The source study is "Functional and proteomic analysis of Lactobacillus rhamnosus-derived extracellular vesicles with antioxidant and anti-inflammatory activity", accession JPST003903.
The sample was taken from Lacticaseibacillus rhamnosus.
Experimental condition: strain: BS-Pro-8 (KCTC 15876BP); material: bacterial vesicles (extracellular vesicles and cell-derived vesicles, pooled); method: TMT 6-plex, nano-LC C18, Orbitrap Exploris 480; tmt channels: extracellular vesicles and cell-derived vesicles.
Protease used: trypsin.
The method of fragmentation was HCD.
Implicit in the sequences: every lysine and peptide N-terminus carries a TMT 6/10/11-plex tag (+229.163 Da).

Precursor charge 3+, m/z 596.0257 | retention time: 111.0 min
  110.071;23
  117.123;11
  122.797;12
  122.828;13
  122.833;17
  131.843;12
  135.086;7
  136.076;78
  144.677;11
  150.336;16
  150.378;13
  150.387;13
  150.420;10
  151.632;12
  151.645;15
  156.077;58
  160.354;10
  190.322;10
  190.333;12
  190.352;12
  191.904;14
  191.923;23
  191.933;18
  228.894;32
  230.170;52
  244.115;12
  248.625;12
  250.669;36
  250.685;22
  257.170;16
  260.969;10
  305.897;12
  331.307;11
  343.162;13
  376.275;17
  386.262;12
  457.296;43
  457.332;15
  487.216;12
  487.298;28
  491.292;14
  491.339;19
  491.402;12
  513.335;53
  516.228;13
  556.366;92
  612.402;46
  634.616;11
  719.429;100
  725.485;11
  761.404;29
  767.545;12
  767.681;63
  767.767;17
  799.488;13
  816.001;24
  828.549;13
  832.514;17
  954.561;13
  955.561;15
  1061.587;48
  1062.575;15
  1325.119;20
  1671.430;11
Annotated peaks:
719.429 → b5
556.366 → b4
136.076 → immonium Y
156.077 → y1
513.335 → y2
230.170 → whole tag
1061.587 → b8
612.402 → y3
457.296 → b3
816.001 → b11^2
110.071 → immonium H
832.514 → b6
257.170 → y2^2
457.332 → internal-VK
955.561 → y6 M+1
343.162 → internal-IND
954.561 → y6
725.485 → y4
Best hit: AGVVYINDIVKH [99%]
Cleavages seen: 8 of 11